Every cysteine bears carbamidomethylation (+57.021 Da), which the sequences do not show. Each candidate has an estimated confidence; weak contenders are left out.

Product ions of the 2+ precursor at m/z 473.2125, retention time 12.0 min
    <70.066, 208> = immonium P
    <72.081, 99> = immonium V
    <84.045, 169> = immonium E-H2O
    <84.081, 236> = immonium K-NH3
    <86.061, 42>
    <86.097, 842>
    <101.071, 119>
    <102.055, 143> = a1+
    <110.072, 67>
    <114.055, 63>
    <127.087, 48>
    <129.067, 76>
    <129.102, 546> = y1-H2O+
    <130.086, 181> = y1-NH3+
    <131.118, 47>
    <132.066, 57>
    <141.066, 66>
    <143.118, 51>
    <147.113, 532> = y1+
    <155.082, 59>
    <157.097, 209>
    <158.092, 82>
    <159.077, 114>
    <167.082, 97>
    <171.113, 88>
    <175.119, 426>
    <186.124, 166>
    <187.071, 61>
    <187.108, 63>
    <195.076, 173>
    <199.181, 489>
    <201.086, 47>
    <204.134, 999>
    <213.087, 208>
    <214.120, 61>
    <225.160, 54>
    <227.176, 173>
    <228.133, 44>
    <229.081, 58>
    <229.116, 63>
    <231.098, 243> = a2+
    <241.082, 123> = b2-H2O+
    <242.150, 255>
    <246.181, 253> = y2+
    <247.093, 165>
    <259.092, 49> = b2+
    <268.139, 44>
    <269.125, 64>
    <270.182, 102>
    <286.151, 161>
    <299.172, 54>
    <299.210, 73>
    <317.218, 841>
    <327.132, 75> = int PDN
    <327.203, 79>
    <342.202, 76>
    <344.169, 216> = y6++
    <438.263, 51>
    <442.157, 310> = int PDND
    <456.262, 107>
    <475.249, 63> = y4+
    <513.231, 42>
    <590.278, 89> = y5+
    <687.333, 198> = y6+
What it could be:
1. EEPDNDVK (99%)
Molecular formula: C38H60N10O18
Calculated monoisotopic mass: 944.4087 Da
Precursor error: +1.8 ppm
Explained intensity: 34%
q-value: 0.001
Protein: Delta(3),Delta(2)-enoyl-CoA isomerase (ech-4, Q09603)
Protein's organism: Caenorhabditis elegans
Residues the ladder does not order: N5-D6

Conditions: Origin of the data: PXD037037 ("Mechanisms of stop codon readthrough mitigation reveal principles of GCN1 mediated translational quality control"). Organisms in this study: Caenorhabditis elegans and Homo sapiens. Protein digestion was performed with trypsin. Acquired on Q Exactive HF with HCD.